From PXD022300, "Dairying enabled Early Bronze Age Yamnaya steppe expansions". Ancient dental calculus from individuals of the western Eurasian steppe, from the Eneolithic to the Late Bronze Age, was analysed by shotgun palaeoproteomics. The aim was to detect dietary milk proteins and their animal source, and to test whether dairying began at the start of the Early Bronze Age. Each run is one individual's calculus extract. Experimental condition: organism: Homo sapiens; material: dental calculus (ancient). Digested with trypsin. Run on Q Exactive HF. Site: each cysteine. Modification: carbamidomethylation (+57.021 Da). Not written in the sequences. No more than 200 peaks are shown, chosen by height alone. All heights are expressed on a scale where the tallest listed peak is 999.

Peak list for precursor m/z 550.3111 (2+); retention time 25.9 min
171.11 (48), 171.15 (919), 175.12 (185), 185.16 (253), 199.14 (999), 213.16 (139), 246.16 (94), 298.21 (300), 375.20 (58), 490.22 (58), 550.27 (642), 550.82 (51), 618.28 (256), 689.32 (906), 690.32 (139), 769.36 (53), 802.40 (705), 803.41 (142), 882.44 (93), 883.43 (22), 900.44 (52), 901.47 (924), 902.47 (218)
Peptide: VVVLAQDEAR, 0.99
PTMs: none; Explained intensity: 87%; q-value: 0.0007; Residues whose order the peaks leave open: none
Assigned peaks:
b2: 199.14
y8: 901.47
a2: 171.15
y6: 689.32
y7: 802.40
b3: 298.21
y5: 618.28
internal VL-CO: 185.16
y8 iso1: 902.47
y1: 175.12
y7 iso1: 803.41
internal VL: 213.16
y6 iso1: 690.32
y2: 246.16
y4: 490.22
y3: 375.20